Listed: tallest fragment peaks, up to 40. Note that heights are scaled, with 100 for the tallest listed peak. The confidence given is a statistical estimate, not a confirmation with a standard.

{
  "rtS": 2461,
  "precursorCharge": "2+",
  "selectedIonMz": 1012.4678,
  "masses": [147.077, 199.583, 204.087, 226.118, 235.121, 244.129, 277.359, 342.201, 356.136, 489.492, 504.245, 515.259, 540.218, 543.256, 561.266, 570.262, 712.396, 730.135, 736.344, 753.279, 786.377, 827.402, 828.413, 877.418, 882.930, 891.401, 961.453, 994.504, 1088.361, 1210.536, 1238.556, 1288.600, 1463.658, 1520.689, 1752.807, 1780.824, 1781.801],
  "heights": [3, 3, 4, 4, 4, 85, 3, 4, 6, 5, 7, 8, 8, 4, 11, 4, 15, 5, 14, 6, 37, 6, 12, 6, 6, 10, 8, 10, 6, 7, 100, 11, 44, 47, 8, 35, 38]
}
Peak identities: 1238.56 -> b12, 244.13 -> y2, 1520.69 -> b15, 1463.66 -> b14, 786.38 -> y7, 1780.82 -> b17, 736.34 -> b7, 1288.60 -> y12, 561.27 -> y5, 961.45 -> b9, 1752.81 -> a17, 504.25 -> y4, 543.26 -> PYPQG internal, 226.12 -> y2-H2O, 235.12 -> b2, 147.08 -> y1
Sequence: PHGPSPYPQGGYPQGPYPQ, fairly confident, 90%
PTMs: none
Formula: C94H126N24O27
Backbone bonds with an ion: 8 of 18
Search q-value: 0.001
Protein match: Protein lifeguard 1 (GRINA, Q7Z429)
Location: 58-76
Species: Homo sapiens
Observed mass: 2022.921 Da
Order not fixed by the main ion series: P1-H2, G3-Y7, P8-Q9, G10-Y12, P13-Q14, P16-Y17

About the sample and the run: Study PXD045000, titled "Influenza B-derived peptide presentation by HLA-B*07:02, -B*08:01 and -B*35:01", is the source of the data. The sample was obtained from Homo sapiens. Conditions of this sample: strain: C1R.B*07:02; material: B-lymphoblastoid cells; genotype: transfected with HLA-B*07:02; treatment: uninfected; extract: HLA class I peptides immunopurified with W6/32 antibody; fraction: pool 3. A protease was not used on the sample before the peptides were measured. For these measurements the instrument was Q Exactive.